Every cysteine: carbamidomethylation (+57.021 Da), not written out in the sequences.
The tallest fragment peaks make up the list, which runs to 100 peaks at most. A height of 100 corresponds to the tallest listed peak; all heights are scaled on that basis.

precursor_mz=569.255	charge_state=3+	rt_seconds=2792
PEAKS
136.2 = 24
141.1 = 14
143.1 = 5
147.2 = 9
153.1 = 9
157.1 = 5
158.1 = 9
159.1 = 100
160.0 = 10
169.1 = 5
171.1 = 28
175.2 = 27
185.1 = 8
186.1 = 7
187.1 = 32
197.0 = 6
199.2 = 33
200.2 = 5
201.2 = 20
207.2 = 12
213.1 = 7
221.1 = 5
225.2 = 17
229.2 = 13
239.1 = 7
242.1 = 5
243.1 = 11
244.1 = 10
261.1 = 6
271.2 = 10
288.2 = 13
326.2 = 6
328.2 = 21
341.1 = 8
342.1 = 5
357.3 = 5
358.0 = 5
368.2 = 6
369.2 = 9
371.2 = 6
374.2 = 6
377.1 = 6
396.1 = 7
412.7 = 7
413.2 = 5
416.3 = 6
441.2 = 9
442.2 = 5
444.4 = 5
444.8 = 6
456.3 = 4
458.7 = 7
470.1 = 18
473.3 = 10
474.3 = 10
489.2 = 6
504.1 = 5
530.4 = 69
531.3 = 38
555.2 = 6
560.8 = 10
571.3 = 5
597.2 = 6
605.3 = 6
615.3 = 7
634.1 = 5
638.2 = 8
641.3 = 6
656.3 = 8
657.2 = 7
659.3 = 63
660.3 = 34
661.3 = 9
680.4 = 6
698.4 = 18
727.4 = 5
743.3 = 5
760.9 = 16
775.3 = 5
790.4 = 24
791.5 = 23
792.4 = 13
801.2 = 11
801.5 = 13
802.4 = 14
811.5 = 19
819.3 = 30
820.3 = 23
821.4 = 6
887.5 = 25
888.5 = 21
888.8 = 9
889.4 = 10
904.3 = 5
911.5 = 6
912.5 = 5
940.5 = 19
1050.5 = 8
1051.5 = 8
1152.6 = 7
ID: DAGSSHTYPMEGGQIR
Chance of being right: 99%
PTMs: none
Calculated monoisotopic mass: 1704.7526 Da
Cleavages seen: 11 of 15
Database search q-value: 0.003
Measured neutral mass: 1704.743 Da
Order taken from the database: D1-A2, G3-H6
Assignments: immonium Y (136.2); y(1)-H2O (157.1); y(1)-NH3 (158.1); a(2) (159.1); b(2)-H2O (169.1); y(1) (175.2); b(2) (187.1); y(2)-NH3 (271.2); y(2) (288.2); y(3) (416.3); y(8)++ (444.4); y(4)-NH3 (456.3); b(9)++ (458.7); y(4) (473.3); y(5) (530.4); b(6) (555.2); y(6)-H2O (641.3); b(7) (656.3); y(6) (659.3); y(6) M+1 (660.3); y(7) (790.4); b(8) (819.3); y(8) (887.5); y(9) (1050.5)

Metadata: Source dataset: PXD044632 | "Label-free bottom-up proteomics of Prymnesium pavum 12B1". The specimen is from Prymnesium parvum. Experimental condition: strain: 12B1; material: lyophilized cell pellet; extract: tryptic peptides (urea/SDS lysate). The digestion used trypsin. Acquisition: HCD on Orbitrap Fusion. Fragment m/z values are accurate only to about 0.5.